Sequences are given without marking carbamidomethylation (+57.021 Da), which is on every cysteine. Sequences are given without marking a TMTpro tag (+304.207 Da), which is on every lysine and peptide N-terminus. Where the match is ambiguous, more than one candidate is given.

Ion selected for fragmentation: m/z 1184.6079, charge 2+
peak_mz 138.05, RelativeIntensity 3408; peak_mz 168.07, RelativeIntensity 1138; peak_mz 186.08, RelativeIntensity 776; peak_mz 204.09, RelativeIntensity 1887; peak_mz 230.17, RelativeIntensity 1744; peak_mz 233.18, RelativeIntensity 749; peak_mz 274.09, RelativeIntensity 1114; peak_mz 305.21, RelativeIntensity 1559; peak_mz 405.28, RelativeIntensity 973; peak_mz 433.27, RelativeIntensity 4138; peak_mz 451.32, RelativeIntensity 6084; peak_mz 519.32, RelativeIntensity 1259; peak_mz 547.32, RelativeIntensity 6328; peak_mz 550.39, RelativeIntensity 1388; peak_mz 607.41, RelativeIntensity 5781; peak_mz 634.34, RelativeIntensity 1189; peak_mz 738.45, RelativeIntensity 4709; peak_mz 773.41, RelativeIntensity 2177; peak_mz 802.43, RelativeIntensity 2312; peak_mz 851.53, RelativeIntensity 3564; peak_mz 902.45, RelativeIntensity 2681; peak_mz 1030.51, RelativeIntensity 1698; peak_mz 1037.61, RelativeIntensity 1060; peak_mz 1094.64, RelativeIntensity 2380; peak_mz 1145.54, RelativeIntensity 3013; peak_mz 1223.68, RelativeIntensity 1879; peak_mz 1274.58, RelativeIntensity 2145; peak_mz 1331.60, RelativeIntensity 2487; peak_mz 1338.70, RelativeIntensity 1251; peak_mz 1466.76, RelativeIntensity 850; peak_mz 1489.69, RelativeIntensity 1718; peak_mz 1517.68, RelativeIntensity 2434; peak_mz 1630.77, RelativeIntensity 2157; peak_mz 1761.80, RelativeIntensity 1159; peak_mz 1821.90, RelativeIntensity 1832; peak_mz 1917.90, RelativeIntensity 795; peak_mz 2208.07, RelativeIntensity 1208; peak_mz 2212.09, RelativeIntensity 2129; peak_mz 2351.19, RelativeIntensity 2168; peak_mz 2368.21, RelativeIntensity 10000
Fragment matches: 2368.21 -> parent, 547.32 -> b2, 451.32 -> y1, 607.41 -> y3, 738.45 -> y4, 433.27 -> b1, 851.53 -> y5, 1145.54 -> b7, 902.45 -> b5, 1331.60 -> b9, 1517.68 -> b10, 1094.64 -> y7, 773.41 -> b4, 1630.77 -> b11, 1274.58 -> b8, 1223.68 -> y8, 1821.90 -> y13, 1489.69 -> a10, 1030.51 -> b6, 305.21 -> intact tag, 550.39 -> y2, 519.32 -> a2, 1338.70 -> y9, 1761.80 -> b12, 1037.61 -> y6, 405.28 -> a1, 1466.76 -> y10, 1917.90 -> b14
Top candidate: QNPEEQDEGWLMGVK, 0.99
Modifications: only the fixed ones
Error: -0.6 ppm
Explained intensity: 80%
Backbone bonds with an ion: 13 of 14
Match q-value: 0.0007
Species: Rattus norvegicus
Measured neutral mass: 2367.201 Da
Peptide ends: one end was not made by the enzyme

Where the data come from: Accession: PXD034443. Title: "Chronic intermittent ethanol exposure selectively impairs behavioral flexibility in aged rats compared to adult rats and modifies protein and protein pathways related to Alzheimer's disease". The sample under study is from Rattus norvegicus. Conditions of this sample: material: hippocampus; time: young adult (8 weeks old at start); tmt mix: ethanol gavage and water gavage rats; fraction: 19. The proteins underwent trypsin digestion. Data were collected on Q Exactive HF.